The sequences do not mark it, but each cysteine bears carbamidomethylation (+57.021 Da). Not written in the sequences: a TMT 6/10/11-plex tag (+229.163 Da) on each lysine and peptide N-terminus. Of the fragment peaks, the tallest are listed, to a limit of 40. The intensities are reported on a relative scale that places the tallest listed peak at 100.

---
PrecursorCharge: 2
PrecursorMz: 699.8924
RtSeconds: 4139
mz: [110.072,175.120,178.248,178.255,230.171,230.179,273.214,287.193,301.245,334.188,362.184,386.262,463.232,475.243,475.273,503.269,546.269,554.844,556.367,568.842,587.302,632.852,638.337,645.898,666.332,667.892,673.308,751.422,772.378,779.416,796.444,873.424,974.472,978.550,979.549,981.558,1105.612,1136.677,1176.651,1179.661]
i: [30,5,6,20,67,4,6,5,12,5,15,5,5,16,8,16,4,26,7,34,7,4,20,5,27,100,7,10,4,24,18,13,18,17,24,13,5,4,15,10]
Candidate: GSEYLKPM[Oxidation] [65%]; or GSEYLKP[Oxidation]M [30%]
The fragments leave the site open.
Taxon: Desulfitobacterium hafniense
Observed mass: 1397.770 Da
Fragment assignments for the first candidate:
- intact tag, 230.17
- b1, 287.19
- a3, 475.27
- b3, 503.27
- y3-CH4SO, 556.37
- b6 2+, 568.84
- a4, 638.34
- b4, 666.33
- prec-CH4SO 2+, 667.89
- a5, 751.42
- b5, 779.42
- b6, 1136.68

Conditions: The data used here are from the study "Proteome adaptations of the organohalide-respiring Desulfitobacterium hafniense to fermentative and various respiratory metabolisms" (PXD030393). The sample was taken from Desulfitobacterium hafniense DCB-2. Peptides were generated by digestion with trypsin. Instrument: Orbitrap Fusion Lumos (fragmentation by HCD).